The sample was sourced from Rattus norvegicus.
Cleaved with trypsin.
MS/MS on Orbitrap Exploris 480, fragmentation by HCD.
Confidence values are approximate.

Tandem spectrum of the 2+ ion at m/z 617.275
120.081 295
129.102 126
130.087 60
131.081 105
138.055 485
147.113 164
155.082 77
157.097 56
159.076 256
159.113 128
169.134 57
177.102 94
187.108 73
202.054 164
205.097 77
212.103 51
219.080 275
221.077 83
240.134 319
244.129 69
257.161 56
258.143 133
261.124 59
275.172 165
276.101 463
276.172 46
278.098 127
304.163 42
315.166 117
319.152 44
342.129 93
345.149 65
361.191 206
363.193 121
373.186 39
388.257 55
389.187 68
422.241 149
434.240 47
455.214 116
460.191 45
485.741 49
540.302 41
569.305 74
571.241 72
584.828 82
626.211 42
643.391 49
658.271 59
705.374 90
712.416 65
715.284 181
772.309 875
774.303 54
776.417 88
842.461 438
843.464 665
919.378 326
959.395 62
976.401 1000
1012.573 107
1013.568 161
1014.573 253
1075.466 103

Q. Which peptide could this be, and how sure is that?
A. ASVGFGGSC[Methylthio]FQK [99%]

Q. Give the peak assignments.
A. 120.081: imm F, 129.102: y1-H2O, 130.087: y1-NH3, 131.081: a2, 147.113: y1, 157.097: internal-VG, 159.076: b2, 159.113: internal-SV-CO, 177.102: internal-GF-CO, 187.108: internal-SV, 205.097: internal-GF, 240.134: b3-H2O, 244.129: internal-SVG, 257.161: y2-H2O, 258.143: b3, 275.172: y2, 304.163: internal-VGF, 315.166: b4, 422.241: y3, 460.191: y8(2+), 571.241: y4, 658.271: y5, 715.284: y6, 772.309: y7, 919.378: y8, 976.401: y9, 1075.466: y10
Likely interfering peptide: AM[Oxidation]GLPEDLIQK/2 at m/z 615.83, with 219.080: b2, 276.101: b3, 388.257: y3, 389.187: b4, 842.461: y7, 1012.573: y9